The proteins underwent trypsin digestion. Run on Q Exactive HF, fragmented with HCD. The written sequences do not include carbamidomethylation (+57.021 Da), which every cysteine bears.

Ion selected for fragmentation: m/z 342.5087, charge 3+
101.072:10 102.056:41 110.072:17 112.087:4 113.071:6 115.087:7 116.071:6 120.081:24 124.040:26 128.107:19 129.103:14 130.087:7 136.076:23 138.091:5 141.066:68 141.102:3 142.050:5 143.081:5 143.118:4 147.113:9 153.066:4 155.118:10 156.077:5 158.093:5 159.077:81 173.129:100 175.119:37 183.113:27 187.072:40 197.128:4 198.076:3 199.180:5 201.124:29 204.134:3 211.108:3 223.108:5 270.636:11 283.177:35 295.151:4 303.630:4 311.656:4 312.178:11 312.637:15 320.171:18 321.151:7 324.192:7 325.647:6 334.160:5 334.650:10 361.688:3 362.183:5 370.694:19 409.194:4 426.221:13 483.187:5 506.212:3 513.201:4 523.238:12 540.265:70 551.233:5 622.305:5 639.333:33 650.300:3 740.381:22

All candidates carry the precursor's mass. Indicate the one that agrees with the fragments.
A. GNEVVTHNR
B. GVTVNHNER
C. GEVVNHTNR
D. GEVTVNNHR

D, sequence GEVTVNNHR. The b and y ions that match come to 2 for A, 2 for B, 4 for C and 10 for D.

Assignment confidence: 99%
Peak labels: y1 175.119, y2 312.178, y3 426.221, y4 540.265, y4 2+ 270.636, y5 639.333, y5 2+ 320.171, y6 740.381, y6 2+ 370.694, b2 187.072, y1-NH3 158.093, y2-NH3 295.151, y3-NH3 409.194, y4-NH3 523.238, y5-NH3 622.305, y5-NH3 2+ 311.656, y6-H2O 2+ 361.688, y6-NH3 2+ 362.183, a2 159.077, internal VT-CO 173.129, internal VT-H2O 183.113, internal VT 201.124, E immonium 102.056, H immonium 110.072, R-NH3 immonium 112.087